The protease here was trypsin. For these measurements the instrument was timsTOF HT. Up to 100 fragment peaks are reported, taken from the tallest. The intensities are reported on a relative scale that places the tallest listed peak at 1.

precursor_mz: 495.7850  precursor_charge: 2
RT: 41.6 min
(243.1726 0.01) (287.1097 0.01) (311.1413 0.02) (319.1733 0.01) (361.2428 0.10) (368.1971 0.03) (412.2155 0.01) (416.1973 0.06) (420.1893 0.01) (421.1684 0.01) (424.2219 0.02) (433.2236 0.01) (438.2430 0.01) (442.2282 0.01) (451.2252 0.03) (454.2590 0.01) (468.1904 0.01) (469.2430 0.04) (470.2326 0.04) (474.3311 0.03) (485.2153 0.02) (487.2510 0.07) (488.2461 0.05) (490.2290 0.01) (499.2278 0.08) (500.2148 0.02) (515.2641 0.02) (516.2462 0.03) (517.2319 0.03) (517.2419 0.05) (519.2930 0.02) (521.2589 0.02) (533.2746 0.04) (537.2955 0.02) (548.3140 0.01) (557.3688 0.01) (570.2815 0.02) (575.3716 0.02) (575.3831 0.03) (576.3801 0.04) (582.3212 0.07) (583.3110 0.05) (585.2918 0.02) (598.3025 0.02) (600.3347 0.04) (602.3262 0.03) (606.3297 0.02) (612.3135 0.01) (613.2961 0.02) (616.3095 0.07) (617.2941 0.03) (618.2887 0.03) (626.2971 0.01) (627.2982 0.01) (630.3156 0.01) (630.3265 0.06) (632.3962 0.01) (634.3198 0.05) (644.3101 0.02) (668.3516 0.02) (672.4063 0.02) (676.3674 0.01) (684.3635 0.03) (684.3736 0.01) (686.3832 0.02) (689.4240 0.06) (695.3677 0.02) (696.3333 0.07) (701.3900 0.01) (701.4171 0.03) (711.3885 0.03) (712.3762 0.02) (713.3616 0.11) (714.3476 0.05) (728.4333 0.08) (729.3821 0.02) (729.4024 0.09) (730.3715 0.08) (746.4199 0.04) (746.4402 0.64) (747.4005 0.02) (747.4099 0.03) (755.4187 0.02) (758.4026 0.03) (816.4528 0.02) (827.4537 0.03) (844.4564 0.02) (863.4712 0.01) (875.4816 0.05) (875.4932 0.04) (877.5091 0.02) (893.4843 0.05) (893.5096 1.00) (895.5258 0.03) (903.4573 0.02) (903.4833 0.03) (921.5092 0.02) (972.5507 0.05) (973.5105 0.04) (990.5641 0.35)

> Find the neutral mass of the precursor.
989.555 Da; that is (m/z − 1.00728) times 2.

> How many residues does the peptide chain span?
9 amino acid residues.

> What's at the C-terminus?
Lysine, i.e. K.

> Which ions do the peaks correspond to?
[(243.1726, "y2-17"), (361.2428, "y3"), (416.1973, "b4"), (420.1893, "int FGNT"), (474.3311, "y4"), (499.2278, "b5-18"), (500.2148, "b5-17"), (517.2419, "b5"), (557.3688, "y5-18"), (575.3716, "y5"), (602.3262, "a6"), (612.3135, "b6-18"), (613.2961, "b6-17"), (630.3265, "b6"), (689.4240, "y6"), (713.3616, "b7-18"), (714.3476, "b7-17"), (728.4333, "y7-18"), (729.4024, "y7-17"), (746.4402, "y7"), (844.4564, "b8"), (875.4932, "y8-18"), (893.5096, "y8"), (990.5641, "precursor")]

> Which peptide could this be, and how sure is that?
* PFGNTLTLK	very high

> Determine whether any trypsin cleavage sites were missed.
No.

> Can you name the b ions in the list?
b4, b5, b6 and b8.